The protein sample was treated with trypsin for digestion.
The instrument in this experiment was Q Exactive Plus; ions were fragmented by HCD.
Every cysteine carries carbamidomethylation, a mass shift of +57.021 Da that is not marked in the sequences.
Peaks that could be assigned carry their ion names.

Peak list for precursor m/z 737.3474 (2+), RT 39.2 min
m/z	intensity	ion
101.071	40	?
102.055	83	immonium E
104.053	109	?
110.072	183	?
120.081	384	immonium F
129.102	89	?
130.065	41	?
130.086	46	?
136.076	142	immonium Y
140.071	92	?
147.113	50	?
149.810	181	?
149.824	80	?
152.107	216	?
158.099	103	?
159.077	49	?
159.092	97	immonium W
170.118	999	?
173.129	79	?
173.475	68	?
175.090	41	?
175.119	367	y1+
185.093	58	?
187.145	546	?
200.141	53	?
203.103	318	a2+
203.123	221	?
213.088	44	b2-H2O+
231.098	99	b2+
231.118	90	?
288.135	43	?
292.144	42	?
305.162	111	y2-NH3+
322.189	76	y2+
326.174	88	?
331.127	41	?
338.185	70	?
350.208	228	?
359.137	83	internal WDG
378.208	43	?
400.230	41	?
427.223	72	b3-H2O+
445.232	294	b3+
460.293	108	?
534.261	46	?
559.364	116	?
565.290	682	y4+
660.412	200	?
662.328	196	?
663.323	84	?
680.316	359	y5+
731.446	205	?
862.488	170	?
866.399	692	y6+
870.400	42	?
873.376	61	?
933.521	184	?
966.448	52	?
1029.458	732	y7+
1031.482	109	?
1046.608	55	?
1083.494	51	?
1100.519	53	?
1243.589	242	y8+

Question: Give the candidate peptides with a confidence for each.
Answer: TEK(hib)YWDGWFR (prob. 0.90)

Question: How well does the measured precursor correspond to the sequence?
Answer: m/z (calc) = 737.3435; error = +5.3 ppm.